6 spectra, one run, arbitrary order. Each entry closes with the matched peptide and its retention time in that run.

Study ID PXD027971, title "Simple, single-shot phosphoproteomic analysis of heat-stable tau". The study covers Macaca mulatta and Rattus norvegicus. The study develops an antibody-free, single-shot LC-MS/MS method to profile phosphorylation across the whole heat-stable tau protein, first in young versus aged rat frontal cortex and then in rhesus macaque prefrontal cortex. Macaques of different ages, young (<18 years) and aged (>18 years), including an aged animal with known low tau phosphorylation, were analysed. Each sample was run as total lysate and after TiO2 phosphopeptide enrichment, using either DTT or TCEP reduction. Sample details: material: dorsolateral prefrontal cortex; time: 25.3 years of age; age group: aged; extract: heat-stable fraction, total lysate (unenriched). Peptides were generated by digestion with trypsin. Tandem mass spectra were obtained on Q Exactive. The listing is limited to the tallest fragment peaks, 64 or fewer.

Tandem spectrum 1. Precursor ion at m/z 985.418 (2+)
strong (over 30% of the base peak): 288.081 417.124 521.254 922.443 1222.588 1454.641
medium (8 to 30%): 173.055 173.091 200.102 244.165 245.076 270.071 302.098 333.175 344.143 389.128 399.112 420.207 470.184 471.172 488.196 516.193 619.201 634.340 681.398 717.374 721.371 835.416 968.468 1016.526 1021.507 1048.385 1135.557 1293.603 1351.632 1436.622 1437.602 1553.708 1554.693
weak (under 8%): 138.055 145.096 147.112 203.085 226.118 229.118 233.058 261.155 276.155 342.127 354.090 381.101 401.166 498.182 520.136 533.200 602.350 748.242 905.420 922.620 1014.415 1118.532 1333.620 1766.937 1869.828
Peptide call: DGDEVCESNVSNSITSGEK
Assignment confidence: 99%
Peak identities:
y1+	147.112
b2+	173.055
VC internal	203.085
EV internal	229.118
CE internal	233.058
DE internal	245.076
b3-H2O+	270.071
y2+	276.155
b3+	288.081
GDE internal	302.098
y3+	333.175
DEV internal	344.143
a4+	389.128
b4-H2O+	399.112
GDEV internal	401.166
b4+	417.124
y4+	420.207
a5+	488.196
b5-H2O+	498.182
b5+	516.193
y5+	521.254
b6+	619.201
y6+	634.340
y7+	721.371
b7+	748.242
y8+	835.416
y9-NH3+	905.420
y9+	922.443
y10+	1021.507
b10+	1048.385
y11-NH3+	1118.532
y11+	1135.557
y12+	1222.588
y13-H2O+	1333.620
y13+	1351.632
y14-H2O+	1436.622
y14-NH3+	1437.602
y14+	1454.641
y15+	1553.708
Elution time: 73.2 minutes

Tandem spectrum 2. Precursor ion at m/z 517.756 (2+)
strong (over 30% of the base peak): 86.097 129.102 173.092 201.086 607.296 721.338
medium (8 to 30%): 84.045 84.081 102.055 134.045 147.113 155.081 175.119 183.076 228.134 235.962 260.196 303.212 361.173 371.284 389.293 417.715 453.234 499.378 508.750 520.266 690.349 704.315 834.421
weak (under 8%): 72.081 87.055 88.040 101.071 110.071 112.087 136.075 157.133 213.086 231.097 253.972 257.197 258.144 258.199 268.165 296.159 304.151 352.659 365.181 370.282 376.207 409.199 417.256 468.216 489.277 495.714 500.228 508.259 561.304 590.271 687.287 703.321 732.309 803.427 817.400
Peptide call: EALNSCNKR
Assignment confidence: 99%
Peak identities:
E-H2O immonium	84.045
K-NH3 immonium	84.081
L/I immonium	86.097
N immonium	87.055
a1+	102.055
R-NH3 immonium	112.087
a2+	173.092
y1+	175.119
b2-H2O+	183.076
b2+	201.086
LN internal	228.134
b3-H2O+	296.159
y2+	303.212
y5++	304.151
y6-NH3++	352.659
y6++	361.173
y7-NH3++	409.199
y3+	417.256
y7++	417.715
y8++	453.234
precursor-H2O++	508.750
y4+	520.266
y5-NH3+	590.271
y5+	607.296
y6-NH3+	704.315
y6+	721.338
y7-NH3+	817.400
y7+	834.421
Elution time: 27.6 minutes

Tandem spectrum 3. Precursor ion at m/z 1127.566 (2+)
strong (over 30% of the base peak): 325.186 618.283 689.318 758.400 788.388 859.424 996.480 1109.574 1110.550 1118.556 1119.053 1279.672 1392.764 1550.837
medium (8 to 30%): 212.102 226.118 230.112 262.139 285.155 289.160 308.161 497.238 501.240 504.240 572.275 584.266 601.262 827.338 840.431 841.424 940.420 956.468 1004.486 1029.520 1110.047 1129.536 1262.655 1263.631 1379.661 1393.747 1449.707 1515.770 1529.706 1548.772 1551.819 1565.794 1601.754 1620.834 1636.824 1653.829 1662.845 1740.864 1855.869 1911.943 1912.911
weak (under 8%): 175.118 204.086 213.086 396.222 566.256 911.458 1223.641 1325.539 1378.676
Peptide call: QTIGNSCGTIGLIHAVANNQDK
Assignment confidence: 99%
Peak identities:
b2-H2O+	212.102
b2-NH3+	213.086
b2+	230.112
y2+	262.139
IGN internal	285.155
b3-H2O+	325.186
b5-NH3+	497.238
y4+	504.240
b6-NH3+	584.266
y5-NH3+	601.262
y5+	618.283
y6+	689.318
y7+	788.388
y8-H2O+	841.424
y8+	859.424
y19++	956.468
y9+	996.480
y20-NH3++	1004.486
y10+	1109.574
precursor-H2O++	1118.556
precursor-NH3++	1119.053
y12-NH3+	1262.655
y12+	1279.672
b14-NH3+	1378.676
y13+	1392.764
b15-NH3+	1449.707
b16-NH3+	1548.772
y15+	1550.837
b16+	1565.794
b17+	1636.824
y16+	1653.829
y17+	1740.864
y19+	1911.943
Elution time: 118.7 minutes

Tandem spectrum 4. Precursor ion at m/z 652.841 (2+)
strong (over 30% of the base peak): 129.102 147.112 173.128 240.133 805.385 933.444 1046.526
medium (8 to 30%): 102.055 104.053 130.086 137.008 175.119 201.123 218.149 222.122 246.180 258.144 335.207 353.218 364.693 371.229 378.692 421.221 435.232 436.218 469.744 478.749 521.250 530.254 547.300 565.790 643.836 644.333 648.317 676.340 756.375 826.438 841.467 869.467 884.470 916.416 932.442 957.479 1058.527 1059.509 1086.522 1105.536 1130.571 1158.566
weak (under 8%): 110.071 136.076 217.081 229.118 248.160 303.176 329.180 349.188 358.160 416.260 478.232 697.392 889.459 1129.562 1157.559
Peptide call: YTRPTHLSCVK
Assignment confidence: 90%
Peak identities:
H immonium	110.071
y1-H2O+	129.102
y1-NH3+	130.086
Y immonium	136.076
y1+	147.112
y2+	246.180
y3+	349.188
b6++	378.692
b3+	421.221
b7++	435.232
y4+	436.218
b8-H2O++	469.744
b8++	478.749
b9-H2O++	521.250
b9++	530.254
precursor-H2O++	643.836
precursor-NH3++	644.333
b6+	756.375
a7+	841.467
b7+	869.467
y8+	884.470
b9+	1059.509
a10+	1130.571
b10+	1158.566
Further peaks fit a co-eluting peptide: EKLQEEMLQR (2+), giving y1+ 175.119, b2+ 258.144, y2+ 303.176, b3+ 371.229, y3+ 416.260, y4+ 547.300, y5+ 676.340, y6+ 805.385, y7+ 933.444, y8+ 1046.526
Elution time: 74.0 minutes

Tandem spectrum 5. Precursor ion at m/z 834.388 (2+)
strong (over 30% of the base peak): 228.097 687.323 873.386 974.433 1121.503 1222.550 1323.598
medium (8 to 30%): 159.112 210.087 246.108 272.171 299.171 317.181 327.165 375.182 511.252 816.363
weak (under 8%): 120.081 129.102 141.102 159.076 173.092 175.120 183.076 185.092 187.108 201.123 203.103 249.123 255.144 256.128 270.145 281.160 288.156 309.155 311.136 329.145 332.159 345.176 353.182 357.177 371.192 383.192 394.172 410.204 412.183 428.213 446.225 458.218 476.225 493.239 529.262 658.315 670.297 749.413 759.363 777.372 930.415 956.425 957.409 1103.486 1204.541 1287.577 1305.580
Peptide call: ASSVTTFTGEPNTCPR
Assignment confidence: 99%
Peak identities:
F immonium	120.081
b2+	159.076
SV-CO internal	159.112
y1+	175.120
TT-H2O internal	185.092
SV internal	187.108
VT internal	201.123
TT internal	203.103
b3-H2O+	228.097
b3+	246.108
TF internal	249.123
y2-NH3+	255.144
SVT-H2O internal	270.145
y2+	272.171
SVT internal	288.156
a4+	317.181
b4-H2O+	327.165
b4+	345.176
y3+	375.182
b5-H2O+	428.213
b5+	446.225
y4-H2O+	458.218
y4+	476.225
b6-H2O+	529.262
y6-NH3+	670.297
y6+	687.323
b8-H2O+	777.372
y7+	816.363
y8+	873.386
y9-H2O+	956.425
y9-NH3+	957.409
y9+	974.433
y10-H2O+	1103.486
y10+	1121.503
y11-H2O+	1204.541
y11+	1222.550
y12-H2O+	1305.580
y12+	1323.598
Elution time: 74.6 minutes

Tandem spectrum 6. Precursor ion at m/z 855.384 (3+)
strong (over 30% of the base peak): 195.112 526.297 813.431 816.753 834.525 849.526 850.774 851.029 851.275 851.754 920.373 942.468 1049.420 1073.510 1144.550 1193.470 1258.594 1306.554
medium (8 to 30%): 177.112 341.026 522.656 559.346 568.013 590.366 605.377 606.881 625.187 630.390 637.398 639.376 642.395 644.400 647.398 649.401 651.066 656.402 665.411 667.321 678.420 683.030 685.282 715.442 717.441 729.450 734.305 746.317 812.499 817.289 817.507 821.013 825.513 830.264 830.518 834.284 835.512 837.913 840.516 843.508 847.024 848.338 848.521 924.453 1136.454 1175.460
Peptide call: KPDYDDWESGLNAMECALHLEK
Assignment confidence: 99%
Peak identities:
y4+	526.297
y5+	639.376
b6+	734.305
b13++	746.317
y7+	813.431
b7+	920.373
y8-H2O+	924.453
y8+	942.468
b8+	1049.420
y9+	1073.510
b9+	1136.454
y10+	1144.550
b10-H2O+	1175.460
b10+	1193.470
y11+	1258.594
b11+	1306.554
Elution time: 164.3 minutes